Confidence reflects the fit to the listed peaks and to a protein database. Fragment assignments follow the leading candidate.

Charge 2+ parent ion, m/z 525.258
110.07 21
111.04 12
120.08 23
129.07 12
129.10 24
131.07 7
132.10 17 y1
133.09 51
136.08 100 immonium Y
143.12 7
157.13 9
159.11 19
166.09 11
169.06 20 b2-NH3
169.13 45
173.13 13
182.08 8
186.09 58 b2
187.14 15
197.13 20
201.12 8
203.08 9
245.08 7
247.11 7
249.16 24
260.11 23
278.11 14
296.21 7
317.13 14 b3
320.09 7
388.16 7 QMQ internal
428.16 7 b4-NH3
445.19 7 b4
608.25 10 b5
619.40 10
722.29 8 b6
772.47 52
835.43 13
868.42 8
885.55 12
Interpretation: GQMQYNPVL
Match confidence: confident, 99%
Modified residues: none
Matched intensity: 33%
Bonds covered: 6 of 8
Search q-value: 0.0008
Source protein: Aryl hydrocarbon receptor (AHR, P35869)
Position in protein: 784-792
Organism: Homo sapiens
Stretches of unproven order: G1-Q2, P7-V8

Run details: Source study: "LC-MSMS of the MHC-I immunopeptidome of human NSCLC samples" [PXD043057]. The origin of the sample is Homo sapiens. Experimental condition: material: lung tumor tissue; clinical group: non-small cell lung carcinoma; extract: MHC class I immunoprecipitation (W6/32), eluted peptides. The experiment did not involve protease digestion of the sample. Acquired on orbitrap.